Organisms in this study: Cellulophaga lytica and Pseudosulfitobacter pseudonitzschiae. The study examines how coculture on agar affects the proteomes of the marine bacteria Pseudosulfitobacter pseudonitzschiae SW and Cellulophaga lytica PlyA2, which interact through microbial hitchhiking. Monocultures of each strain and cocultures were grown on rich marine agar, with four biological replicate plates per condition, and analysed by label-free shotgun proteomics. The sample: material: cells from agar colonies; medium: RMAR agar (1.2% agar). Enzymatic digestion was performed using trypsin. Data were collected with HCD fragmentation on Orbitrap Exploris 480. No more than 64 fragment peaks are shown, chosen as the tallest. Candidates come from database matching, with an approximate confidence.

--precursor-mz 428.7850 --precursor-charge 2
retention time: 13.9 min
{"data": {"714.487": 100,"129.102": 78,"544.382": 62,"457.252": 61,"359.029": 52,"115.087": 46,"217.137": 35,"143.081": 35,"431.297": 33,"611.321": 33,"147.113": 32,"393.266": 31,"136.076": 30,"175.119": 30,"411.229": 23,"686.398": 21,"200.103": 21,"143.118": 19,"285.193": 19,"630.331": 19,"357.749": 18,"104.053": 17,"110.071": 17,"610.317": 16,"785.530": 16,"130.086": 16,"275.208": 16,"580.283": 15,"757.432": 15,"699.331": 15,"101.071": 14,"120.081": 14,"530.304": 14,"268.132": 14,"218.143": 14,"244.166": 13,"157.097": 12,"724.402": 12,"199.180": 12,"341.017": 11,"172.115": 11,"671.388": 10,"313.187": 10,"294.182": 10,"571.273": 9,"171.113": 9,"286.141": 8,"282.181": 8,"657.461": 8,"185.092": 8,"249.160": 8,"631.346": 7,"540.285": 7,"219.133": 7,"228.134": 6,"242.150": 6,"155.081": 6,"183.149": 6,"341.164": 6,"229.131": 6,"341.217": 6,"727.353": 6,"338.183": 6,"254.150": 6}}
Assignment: AAGLLGVKK 0.99
Matched intensity: 44%
Backbone bonds with an ion: 7 of 8
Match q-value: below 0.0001
Protein: Molybdenum cofactor biosynthesis protein C (Celly_1576, F0R9R8)
Taxon: Cellulophaga lytica
Observed mass: 855.555 Da
Fragment ions: y(7) 714.487; y(1)-H2O 129.102; y(5) 544.382; a(2) 115.087; b(2) 143.081; y(4) 431.297; y(1) 147.113; y(8)++ 393.266; b(3) 200.103; a(4) 285.193; y(7)++ 357.749; y(8) 785.530; y(1)-NH3 130.086; y(2) 275.208; b(4) 313.187; y(6) 657.461; int(AGL) 242.150; int(GLLG) 341.217